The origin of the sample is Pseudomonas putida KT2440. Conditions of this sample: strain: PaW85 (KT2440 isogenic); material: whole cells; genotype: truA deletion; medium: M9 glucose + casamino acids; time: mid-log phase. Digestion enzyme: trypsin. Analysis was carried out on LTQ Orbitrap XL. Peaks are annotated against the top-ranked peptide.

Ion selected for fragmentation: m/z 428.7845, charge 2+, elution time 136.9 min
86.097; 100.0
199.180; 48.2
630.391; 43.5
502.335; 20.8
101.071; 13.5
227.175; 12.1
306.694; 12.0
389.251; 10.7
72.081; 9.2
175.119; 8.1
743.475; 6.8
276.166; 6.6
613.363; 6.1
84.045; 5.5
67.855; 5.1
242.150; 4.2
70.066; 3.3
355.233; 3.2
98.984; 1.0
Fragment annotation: 84.045 imm. Q-NH3 | 86.097 imm. L/I | 101.071 imm. Q | 175.119 y1 | 199.180 a2 | 227.175 b2 | 242.150 internal LQ | 276.166 y2 | 306.694 y5-H2O^2 | 355.233 b3 | 389.251 y3 | 502.335 y4 | 613.363 y5-NH3 | 630.391 y5 | 743.475 y6
Suggested sequence: LLQLLTR
Match probability: 0.98
Mods: none
Error: +0.3 ppm
Intensity explained: 94%
Measured neutral mass: 855.554 Da